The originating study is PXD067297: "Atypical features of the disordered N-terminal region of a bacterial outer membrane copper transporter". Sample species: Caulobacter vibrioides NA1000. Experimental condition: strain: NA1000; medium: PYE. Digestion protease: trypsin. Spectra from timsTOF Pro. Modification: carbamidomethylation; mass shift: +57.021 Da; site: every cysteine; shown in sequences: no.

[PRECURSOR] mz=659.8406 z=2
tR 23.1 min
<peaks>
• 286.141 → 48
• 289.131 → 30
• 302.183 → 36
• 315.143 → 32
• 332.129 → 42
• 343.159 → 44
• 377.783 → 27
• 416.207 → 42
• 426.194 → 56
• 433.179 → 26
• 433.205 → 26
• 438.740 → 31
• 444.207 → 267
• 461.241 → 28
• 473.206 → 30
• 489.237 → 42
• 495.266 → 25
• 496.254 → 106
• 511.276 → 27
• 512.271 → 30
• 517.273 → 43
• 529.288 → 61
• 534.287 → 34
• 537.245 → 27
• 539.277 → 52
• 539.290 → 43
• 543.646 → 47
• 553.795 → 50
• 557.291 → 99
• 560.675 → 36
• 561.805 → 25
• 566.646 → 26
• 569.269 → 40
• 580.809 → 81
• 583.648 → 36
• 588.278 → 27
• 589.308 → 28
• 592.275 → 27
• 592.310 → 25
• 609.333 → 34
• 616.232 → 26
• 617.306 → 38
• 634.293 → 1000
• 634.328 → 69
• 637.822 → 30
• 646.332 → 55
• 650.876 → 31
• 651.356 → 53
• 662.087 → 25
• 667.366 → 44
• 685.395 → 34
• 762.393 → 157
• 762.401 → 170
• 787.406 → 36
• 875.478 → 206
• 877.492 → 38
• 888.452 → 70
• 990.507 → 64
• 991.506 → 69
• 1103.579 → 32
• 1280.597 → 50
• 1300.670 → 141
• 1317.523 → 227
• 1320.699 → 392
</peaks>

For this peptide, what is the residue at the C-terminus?
Arginine, i.e. R.

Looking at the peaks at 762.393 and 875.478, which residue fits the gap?
The separation is 113.085, consistent with leucine or isoleucine (L/I) at residue mass 113.084.

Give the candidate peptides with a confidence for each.
TGGLDIKPSSGMR
Confidence in the match: high

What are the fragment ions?
  286.14 int(GLD)
  289.13 y2-NH3
  343.16 int(GGLD)
  426.19 b5-H2O
  433.18 y4-NH3
  444.21 b5
  537.25 y5
  539.28 b6-H2O
  557.29 b6
  580.81 y11²⁺
  634.29 y6
  667.37 b7-H2O
  685.40 b7
  762.39 y7
  875.48 y8
  990.51 y9
  991.51 y9 M+1
  1103.58 y10

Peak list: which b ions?
b5, b6 and b7.

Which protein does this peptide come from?
Leucyl aminopeptidase (CCNA_03032, A0A0H3CDR6), residues 238 to 250.